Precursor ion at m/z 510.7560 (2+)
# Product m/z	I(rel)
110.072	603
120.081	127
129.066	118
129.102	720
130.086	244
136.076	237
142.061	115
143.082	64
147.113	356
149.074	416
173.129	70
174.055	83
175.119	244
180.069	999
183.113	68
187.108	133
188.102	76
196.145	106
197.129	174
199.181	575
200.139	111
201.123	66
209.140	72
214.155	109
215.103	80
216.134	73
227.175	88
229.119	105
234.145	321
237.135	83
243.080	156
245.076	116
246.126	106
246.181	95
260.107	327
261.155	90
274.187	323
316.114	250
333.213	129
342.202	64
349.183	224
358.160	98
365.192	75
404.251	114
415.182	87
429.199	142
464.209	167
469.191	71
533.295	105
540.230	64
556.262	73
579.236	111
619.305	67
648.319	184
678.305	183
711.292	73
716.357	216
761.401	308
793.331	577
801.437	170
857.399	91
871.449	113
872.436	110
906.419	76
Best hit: MQIDEAVSK - 99%
Monoisotopic mass: 1019.4957 Da | Precursor error: +1.7 ppm | Explained intensity: 33% | Bond coverage: 7 of 8 | Order not shown by the fragments: M1-Q2
Matched peaks:
* 147.113 = y1
* 234.145 = y2
* 333.213 = y3
* 404.251 = y4
* 533.295 = y5
* 648.319 = y6
* 761.401 = y7
* 260.107 = b2
* 129.102 = y1-18
* 130.086 = y1-17
* 216.134 = y2-18
* 871.449 = y8-18
* 872.436 = y8-17
* 243.080 = b2-17
* 316.114 = int. DEA
* 358.160 = int. IDE
* 415.182 = int. DEAV
* 429.199 = int. IDEA

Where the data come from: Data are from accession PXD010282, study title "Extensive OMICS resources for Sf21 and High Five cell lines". Species in the dataset: Spodoptera frugiperda and Trichoplusia ni. Recorded for this sample: strain: Sf21; material: cells; extract: tryptic peptides, high pH reversed-phase prefractionated; method: MaxQuant Andromeda peak list, HCD FTMS. Proteolytic enzyme: trypsin. Multiply charged fragments may be listed at their singly charged m/z, since the data were charge-deconvoluted.